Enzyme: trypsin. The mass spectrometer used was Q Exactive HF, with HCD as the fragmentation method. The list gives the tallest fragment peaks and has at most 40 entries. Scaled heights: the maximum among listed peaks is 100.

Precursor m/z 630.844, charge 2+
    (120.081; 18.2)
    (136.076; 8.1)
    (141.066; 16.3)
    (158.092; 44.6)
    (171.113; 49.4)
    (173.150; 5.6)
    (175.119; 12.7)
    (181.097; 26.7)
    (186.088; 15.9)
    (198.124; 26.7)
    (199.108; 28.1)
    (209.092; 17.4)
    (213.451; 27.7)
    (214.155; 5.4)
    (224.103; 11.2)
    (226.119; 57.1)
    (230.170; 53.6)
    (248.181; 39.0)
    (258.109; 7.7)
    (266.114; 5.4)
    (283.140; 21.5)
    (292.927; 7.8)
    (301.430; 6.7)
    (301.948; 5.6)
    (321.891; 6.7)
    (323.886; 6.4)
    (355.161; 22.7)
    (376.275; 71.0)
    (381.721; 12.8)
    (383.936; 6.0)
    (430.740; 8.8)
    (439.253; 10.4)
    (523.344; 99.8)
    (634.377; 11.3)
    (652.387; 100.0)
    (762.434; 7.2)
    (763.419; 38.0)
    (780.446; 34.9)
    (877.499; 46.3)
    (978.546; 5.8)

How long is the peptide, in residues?
It contains 9 residues.

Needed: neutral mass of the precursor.
The m/z less the proton mass (1.00728), all multiplied by 2, is 1259.673 Da.

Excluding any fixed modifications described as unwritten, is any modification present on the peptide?
Yes, record a TMT 6/10/11-plex tag on K9.

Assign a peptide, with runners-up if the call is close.
1. NAPTPQEFK(tmt) 99%

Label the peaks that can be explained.
y3 652.39
y2 523.34
y1 376.28
internal-PQ 226.12
tag ion 230.17
internal-PT-CO 171.11
y5 877.50
a2 158.09
y4-NH3 763.42
y4 780.45
internal-PT 199.11
internal-PQ-CO 198.12
internal-PT-H2O 181.10
internal-PQE 355.16
b3 283.14
F immonium 120.08
b2 186.09
y4-H2O++ 381.72
y3-H2O 634.38
y5++ 439.25
y5-NH3++ 430.74
internal-QE 258.11
y4-H2O 762.43
y6 978.55
b3-NH3 266.11

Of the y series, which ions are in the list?
y1, y2, y3, y4, y5 and y6.

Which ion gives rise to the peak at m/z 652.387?
m/z 652.387, ion y3, the last 3 residues (EFK), charge 1+.